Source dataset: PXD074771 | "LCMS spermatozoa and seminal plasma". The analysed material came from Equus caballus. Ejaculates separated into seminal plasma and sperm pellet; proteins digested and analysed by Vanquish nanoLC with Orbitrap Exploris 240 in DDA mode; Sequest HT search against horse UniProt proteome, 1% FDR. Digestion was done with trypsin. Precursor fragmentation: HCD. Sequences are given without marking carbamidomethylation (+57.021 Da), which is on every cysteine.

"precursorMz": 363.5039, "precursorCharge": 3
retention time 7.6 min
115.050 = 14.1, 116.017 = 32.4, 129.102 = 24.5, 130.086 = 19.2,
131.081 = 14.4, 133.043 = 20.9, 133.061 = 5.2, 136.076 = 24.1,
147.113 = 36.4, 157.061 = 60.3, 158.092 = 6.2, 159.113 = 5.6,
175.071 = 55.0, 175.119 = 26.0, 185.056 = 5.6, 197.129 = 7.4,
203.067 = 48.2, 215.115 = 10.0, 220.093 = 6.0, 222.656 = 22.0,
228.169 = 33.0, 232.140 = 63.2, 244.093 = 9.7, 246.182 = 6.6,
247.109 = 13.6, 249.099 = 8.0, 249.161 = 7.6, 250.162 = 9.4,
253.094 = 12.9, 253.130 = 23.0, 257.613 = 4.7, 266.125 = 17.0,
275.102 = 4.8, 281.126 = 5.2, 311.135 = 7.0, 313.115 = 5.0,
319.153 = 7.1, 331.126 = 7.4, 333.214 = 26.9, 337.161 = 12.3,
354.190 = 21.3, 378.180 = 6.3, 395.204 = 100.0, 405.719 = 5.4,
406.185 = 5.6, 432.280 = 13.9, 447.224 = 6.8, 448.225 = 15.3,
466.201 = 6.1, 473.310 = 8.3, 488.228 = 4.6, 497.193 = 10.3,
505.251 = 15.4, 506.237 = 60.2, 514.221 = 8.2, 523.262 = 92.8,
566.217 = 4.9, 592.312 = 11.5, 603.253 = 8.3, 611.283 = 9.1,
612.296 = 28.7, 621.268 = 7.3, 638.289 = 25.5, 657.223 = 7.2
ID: HQACCVSVK (0.90)
Modified residues: only the fixed ones | Precursor mass error: -0.4 ppm | Bond coverage: 7 of 8 | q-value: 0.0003 | Protein match: Beta-defensin (A0A3Q2HBB8) | Protein's organism: Equus caballus | Neutral mass: 1087.490 Da | Stretches of unproven order: H1-Q2
Fragment ions: 129.102 = y1-18, 130.086 = y1-17, 133.043 = Imm-C(cam), 147.113 = y1, 228.169 = y2-18, 246.182 = y2, 249.099 = b4^2, 266.125 = b2, 319.153 = b3-18, 333.214 = y3, 337.161 = b3, 432.280 = y4, 497.193 = b4, 592.312 = y5, 657.223 = b5